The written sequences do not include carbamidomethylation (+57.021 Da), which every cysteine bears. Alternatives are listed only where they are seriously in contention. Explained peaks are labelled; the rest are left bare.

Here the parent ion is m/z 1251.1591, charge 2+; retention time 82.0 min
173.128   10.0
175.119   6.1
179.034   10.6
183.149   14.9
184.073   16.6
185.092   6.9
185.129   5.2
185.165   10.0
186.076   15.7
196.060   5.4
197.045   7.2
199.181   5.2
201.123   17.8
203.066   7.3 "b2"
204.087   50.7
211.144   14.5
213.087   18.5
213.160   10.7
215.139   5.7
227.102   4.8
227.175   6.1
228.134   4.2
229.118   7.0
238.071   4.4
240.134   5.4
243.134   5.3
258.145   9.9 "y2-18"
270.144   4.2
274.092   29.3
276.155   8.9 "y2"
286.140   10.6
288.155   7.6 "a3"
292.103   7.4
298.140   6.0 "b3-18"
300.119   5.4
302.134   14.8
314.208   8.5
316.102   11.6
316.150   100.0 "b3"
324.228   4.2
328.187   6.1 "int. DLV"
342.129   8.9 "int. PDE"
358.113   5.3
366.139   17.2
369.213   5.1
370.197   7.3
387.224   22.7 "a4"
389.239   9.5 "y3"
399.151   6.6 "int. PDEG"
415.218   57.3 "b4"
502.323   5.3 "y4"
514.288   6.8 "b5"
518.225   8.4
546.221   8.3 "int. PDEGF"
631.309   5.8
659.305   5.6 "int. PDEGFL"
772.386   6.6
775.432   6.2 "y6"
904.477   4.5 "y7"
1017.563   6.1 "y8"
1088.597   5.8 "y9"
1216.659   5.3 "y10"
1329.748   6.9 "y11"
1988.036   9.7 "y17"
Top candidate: SDLVVPDEGFLLQALESWIIEK
Estimated confidence: confident
Calculated mass: 2500.3101 Da | Precursor error: -2.6 ppm | Bonds covered: 13 of 21 | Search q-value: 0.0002 | Observed mass: 2500.304 Da

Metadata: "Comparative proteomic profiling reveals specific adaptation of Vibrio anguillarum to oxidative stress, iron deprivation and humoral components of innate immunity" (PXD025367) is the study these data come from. Digestion of the proteins employed trypsin. The spectra come from Q Exactive, and fragmentation was by HCD.